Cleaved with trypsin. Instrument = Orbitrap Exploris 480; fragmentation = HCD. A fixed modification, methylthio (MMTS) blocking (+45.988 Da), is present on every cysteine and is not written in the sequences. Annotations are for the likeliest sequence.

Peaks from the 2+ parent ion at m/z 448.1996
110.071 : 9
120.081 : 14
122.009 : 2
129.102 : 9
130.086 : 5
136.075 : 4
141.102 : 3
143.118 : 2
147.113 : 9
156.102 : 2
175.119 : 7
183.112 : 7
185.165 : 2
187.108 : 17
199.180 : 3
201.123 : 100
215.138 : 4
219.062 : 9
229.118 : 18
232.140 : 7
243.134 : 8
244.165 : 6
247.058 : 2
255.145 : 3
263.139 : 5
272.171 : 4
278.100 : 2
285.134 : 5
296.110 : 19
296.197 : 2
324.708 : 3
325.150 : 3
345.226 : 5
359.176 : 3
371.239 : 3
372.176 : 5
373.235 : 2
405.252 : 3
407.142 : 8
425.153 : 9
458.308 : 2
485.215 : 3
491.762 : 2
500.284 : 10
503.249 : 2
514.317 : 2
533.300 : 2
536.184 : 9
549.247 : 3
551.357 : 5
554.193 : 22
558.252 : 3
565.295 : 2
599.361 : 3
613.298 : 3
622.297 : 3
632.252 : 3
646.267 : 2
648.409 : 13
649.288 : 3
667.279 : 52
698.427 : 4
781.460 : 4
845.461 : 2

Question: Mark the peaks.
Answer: y1 = 147.113, y2 = 296.110, y3 = 425.153, y4 = 554.193, y5 = 667.279, b2 = 229.118, y1-H2O = 129.102, y1-NH3 = 130.086, y2-H2O = 278.100, y3-H2O = 407.142, y4-H2O = 536.184, a2 = 201.123, internal LE-CO = 215.138, internal LE = 243.134, internal LEE = 372.176

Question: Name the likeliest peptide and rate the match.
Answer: {"DLLEECK": "99%"}

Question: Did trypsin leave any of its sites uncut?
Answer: No missed cleavages.

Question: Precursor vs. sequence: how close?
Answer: A theoretical m/z of 448.1986 puts the error at +2.2 ppm.

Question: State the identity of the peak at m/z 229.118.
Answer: The ion observed at m/z 229.118 is b2. It represents the first 2 residues (DL), charge 1+.